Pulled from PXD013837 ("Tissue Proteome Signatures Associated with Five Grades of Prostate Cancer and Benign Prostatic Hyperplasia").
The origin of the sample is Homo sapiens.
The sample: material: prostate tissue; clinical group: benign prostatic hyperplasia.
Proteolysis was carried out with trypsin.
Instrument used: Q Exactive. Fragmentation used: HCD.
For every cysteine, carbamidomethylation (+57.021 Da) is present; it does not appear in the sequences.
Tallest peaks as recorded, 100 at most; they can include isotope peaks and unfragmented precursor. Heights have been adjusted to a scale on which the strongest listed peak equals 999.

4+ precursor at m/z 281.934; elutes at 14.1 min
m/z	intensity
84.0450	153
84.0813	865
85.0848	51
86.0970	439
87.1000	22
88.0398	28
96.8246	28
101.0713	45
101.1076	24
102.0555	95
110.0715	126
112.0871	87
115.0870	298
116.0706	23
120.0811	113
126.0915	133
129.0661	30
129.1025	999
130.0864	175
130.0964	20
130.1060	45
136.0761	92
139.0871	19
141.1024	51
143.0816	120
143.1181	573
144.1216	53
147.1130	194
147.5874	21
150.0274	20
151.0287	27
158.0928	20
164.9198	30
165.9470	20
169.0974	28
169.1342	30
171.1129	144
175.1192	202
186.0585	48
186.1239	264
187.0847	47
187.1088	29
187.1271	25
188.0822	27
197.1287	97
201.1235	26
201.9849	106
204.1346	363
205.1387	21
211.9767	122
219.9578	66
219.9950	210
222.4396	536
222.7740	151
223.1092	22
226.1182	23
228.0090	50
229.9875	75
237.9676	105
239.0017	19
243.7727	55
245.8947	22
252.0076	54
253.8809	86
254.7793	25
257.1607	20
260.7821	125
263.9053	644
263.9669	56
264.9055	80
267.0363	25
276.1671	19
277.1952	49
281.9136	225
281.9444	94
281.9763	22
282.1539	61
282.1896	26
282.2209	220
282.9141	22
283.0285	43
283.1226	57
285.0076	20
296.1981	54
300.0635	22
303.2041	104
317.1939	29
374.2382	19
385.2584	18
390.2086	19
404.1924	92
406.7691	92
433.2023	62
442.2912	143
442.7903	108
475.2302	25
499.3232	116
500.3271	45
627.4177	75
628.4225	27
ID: AAVAGKKPVVGK
P(correct): 99%
Modifications: none; Elemental formula: C51H93N15O13; Calculated monoisotopic mass: 1123.7077 Da; Share of listed intensity explained: 38%; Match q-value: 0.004; From protein: Large ribosomal subunit protein uL4 (RPL4, P36578); Species: Homo sapiens
Annotated peaks: imm K-NH3 (84.0813) | imm K-NH3 iso1 (85.0848) | imm K (101.1076) | a2 (115.0870) | y1-H2O (129.1025) | y1-NH3 (130.0864) | y1-H2O iso1 (130.1060) | b2 (143.0816) | y1 (147.1130) | y2-H2O (186.1239) | y2-NH3 (187.1088) | y2-H2O iso1 (187.1271) | y2 (204.1346) | y2 iso1 (205.1387) | y3 (303.2041) | y8^2 (406.7691) | y9^2 (442.2912) | y9^2 iso1 (442.7903) | y5 (499.3232) | y5 iso1 (500.3271) | y6 (627.4177) | y6 iso1 (628.4225)